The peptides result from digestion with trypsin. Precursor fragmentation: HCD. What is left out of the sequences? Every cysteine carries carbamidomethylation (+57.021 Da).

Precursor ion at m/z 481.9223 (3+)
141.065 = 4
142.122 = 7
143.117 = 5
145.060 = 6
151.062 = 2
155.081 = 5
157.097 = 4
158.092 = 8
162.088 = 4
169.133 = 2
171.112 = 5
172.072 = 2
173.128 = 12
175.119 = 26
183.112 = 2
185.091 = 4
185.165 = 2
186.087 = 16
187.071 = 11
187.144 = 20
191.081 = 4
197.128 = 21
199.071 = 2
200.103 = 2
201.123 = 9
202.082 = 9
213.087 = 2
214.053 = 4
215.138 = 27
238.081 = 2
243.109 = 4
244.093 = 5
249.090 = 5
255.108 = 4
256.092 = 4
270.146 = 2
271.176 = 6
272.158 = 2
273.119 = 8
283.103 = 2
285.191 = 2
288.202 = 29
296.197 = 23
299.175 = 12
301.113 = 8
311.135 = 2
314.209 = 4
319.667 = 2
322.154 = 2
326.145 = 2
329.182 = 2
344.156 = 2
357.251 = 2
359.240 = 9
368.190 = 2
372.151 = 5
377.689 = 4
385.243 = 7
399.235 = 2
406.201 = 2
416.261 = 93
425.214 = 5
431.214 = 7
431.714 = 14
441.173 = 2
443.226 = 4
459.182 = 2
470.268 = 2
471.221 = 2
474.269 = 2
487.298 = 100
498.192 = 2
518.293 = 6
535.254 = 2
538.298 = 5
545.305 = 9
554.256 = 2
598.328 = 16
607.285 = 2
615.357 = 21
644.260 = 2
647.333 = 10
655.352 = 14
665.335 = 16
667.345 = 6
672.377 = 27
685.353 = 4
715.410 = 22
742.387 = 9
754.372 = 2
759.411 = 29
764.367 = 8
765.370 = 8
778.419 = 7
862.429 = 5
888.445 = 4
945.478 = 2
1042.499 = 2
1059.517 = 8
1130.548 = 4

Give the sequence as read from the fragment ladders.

The precursor at m/z 481.9223, charge 3+, has a neutral mass of 1442.745 Da.

y series, reading in from the C-terminus, initial value water plus a proton (19.018):
y1 175.119: +156.101 = R
y2 288.202: +113.083 = L/I
y3 359.240: +71.038 = A
y4 416.261: +57.021 = G
y5 487.298: +71.037 = A
y6 615.357: +128.059 = Q
y7 672.377: +57.020 = G
y8 759.411: +87.034 = S
y9 888.445: +129.034 = E
y10 945.478: +57.033 = G
y ion 1059.517: +114.039 = a gap consistent with N, or G + G
y ion 1130.548: +71.031 = A
What remains between the final y ion and the whole peptide (MH+)? 313.20 = an open gap

For the b series, read from the N-terminus and start from a proton (1.007):
b2 215.138: +214.131 = a gap, perhaps L/I + T
b3 314.209: +99.071 = V
b4 385.243: +71.034 = A
b ion 685.353: +300.110 = a gap, perhaps H + Y, or N + W

The steps fix [gap 214.131]VA[gap 114.039]GESGQAGALR, where a mass stands for residues that they leave open. L = Leu or Ile.

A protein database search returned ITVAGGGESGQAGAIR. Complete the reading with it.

214.131 = IT (calculated 214.132)
114.039 = GG (calculated 114.043)
Calculated mass 1442.748 Da; observed 1442.745 Da.

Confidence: almost certain, 99%
Annotated peaks:
int(VA-CO)	143.117
int(SG)	145.060
y1-NH3	158.092
int(VA)	171.112
int(GGG)	172.072
int(TV-CO)	173.128
y1	175.119
int(TV-H2O)	183.112
int(GQ)	186.087
int(GE)	187.071
a2	187.144
b2-H2O	197.128
int(QA)	200.103
int(TV)	201.123
b2	215.138
int(AGGG)	243.109
int(GGE)	244.093
int(SGQ-H2O)	255.108
y2-NH3	271.176
int(TVA)	272.158
int(SGQ)	273.119
y2	288.202
b3-H2O	296.197
int(GGGE)	301.113
b3	314.209
int(TVAG)	329.182
int(SGQA)	344.156
a4	357.251
y3	359.240
b4	385.243
y4-NH3	399.235
y4	416.261
y5-NH3	470.268
y5	487.298
b7-H2O	538.298
y6-NH3	598.328
y6	615.357
y7-NH3	655.352
b8-H2O	667.345
y7	672.377
b8	685.353
y8-NH3	742.387
b9-H2O	754.372
y8	759.411
y9	888.445
y10	945.478
y12-NH3	1042.499
y12	1059.517
y13	1130.548